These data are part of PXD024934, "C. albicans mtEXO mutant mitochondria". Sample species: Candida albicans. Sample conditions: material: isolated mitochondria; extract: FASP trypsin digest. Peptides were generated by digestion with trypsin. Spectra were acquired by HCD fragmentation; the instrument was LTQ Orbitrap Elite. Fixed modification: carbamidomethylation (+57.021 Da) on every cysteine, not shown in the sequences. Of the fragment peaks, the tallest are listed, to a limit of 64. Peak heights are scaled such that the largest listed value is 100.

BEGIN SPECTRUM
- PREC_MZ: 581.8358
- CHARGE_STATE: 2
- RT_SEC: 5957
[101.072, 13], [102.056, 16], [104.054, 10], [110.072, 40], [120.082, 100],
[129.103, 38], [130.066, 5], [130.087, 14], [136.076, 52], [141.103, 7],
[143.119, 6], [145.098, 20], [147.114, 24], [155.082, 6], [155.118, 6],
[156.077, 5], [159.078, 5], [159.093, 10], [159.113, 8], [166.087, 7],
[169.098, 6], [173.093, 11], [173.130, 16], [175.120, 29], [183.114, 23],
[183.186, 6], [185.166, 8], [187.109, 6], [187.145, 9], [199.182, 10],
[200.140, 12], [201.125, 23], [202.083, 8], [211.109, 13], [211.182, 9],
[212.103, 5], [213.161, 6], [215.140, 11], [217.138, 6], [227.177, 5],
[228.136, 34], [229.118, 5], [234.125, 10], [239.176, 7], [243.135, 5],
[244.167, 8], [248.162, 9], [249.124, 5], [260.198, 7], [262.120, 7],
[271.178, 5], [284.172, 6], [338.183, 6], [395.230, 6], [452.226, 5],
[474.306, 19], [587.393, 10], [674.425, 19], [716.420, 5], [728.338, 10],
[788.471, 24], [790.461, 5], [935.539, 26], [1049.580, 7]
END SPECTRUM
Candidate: LNFNSISVIR
How sure: 0.99
Modifications: none; Monoisotopic mass: 1161.6506 Da; Precursor mass error: +5.5 ppm; Bond coverage: 7 of 9; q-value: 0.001; Neutral mass: 1161.657 Da; Residues whose order the peaks leave open: S7-I9
Fragment assignments:
* 120.082 = Imm-F
* 228.136 = b2
* 175.120 = y1
* 935.539 = y8
* 788.471 = y7
* 474.306 = y4
* 674.425 = y6
* 211.109 = b2-NH3
* 200.140 = a2
* 587.393 = y5
* 1049.580 = y9
* 271.178 = y2-NH3